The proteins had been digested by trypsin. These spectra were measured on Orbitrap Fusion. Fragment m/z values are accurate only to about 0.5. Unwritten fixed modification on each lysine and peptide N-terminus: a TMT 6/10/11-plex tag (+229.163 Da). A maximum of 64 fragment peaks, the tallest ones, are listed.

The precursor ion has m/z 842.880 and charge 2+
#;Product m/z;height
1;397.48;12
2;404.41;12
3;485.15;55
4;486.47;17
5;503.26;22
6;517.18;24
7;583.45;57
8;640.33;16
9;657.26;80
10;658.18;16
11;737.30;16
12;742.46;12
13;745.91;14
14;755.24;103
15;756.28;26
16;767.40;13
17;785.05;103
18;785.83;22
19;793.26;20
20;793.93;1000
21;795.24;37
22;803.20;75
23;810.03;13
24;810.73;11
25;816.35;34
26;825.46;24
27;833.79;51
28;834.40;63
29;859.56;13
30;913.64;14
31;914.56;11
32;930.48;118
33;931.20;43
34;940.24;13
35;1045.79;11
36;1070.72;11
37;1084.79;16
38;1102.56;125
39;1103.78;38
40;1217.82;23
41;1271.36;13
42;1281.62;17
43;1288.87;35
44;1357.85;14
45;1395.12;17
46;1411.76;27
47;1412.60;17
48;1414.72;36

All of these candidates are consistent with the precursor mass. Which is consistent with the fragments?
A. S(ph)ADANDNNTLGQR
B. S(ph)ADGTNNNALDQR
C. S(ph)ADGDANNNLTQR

It's C: S(ph)ADGDANNNLTQR. Series b and y, matched ions: 5 for A, 7 for B and 14 for C.

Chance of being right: 99%
Fragment annotation:
ion	m/z
b3-H3PO4	485.15
y4	517.18
b3	583.45
b5-H3PO4	657.26
b5-H3PO4 isotope	658.18
b5	755.24
b5 isotope	756.28
parent-H3PO4++	793.93
parent-H2O++	833.79
y8	930.48
y10	1102.56
y11	1217.82